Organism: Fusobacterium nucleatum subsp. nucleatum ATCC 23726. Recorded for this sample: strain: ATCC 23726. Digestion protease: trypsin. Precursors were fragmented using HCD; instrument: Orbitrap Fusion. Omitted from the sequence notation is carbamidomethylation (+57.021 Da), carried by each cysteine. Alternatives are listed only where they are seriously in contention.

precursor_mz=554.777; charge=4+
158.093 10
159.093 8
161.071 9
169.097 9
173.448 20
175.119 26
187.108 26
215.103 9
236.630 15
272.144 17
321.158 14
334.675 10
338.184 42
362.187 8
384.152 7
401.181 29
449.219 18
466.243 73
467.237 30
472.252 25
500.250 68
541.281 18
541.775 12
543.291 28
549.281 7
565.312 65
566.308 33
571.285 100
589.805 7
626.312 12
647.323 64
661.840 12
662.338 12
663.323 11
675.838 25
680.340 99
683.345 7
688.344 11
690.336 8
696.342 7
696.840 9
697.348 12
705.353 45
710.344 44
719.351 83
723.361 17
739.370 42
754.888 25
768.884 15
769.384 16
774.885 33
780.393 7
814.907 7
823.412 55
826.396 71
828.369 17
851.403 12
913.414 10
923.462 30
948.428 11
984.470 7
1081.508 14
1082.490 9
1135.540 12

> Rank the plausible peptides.
DREVAPAWRPN[Deamidated]GSVDVQYR
Est. probability: 98%

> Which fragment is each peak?
y1 = 175.119; y2 = 338.184; y3 = 466.243; y4 = 565.312; y5 = 680.340; y8 = 923.462; y10 = 1135.540; y13²⁺ = 774.885; y14²⁺ = 823.412; y14³⁺ = 549.281; b3 = 401.181; b4 = 500.250; b5 = 571.285; b6²⁺ = 334.675; b7 = 739.370; b9²⁺ = 541.281; b10²⁺ = 589.805; b11²⁺ = 647.323; b12²⁺ = 675.838; b13²⁺ = 719.351; b14²⁺ = 768.884; b15²⁺ = 826.396; y1-NH3 = 158.093; y2-NH3 = 321.158; y3-NH3 = 449.219; y14-NH3²⁺ = 814.907; b3-NH3 = 384.152; b13-H2O²⁺ = 710.344; a4 = 472.252; a5 = 543.291; int AP = 169.097; int SV = 187.108; int VD = 215.103; int PAWRPN[Deamidated] = 723.361; imm. W = 159.093; b14²⁺ 13C = 769.384

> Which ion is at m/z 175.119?
m/z 175.119 is y1: the last residue (R), charge 1+.

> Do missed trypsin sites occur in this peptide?
Missed after R2; count 1.